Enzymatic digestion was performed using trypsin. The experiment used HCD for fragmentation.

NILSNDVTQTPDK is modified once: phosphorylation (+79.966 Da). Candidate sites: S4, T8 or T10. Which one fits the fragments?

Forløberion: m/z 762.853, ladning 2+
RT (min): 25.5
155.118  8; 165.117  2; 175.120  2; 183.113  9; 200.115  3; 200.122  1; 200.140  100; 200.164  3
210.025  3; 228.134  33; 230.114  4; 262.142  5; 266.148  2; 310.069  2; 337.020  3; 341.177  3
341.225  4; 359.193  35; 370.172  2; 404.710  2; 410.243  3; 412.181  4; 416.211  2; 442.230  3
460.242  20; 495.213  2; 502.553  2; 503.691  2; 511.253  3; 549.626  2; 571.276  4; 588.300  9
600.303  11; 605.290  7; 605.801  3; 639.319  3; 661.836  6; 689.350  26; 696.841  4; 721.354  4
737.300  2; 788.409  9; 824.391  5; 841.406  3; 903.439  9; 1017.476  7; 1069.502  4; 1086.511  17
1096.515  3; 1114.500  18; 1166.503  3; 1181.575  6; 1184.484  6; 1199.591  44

The modification must be on S4, not on T8, to fit y6 at 689.350, y7 at 788.409 and y8 at 903.439. When tested against y4 at 460.242, y5 at 588.300 and y6 at 689.350, the placement at S4 holds and the placement at T10 does not. The location is S4: NILS(+79.97)NDVTQTPDK.

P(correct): 0.99
Peak labels:
| m/z | ion |
|---|---|
| 262.14 | y2 |
| 359.19 | y3 |
| 460.24 | y4 |
| 588.30 | y5 |
| 689.35 | y6 |
| 788.41 | y7 |
| 903.44 | y8 |
| 1017.48 | y9 |
| 1184.48 | y10 |
| 228.13 | b2 |
| 341.23 | b3 |
| 737.30 | b6 |
| 1166.50 | b10 |
| 341.18 | y3-H2O |
| 442.23 | y4-H2O |
| 571.28 | y5-NH3 |
| 1086.51 | y10-H3PO4 |
| 1199.59 | y11-H3PO4 |
| 600.30 | y11-H3PO4 2+ |
| 410.24 | b4-H3PO4 |
| 639.32 | b6-H3PO4 |
| 200.14 | a2 |
| 230.11 | internal TQ |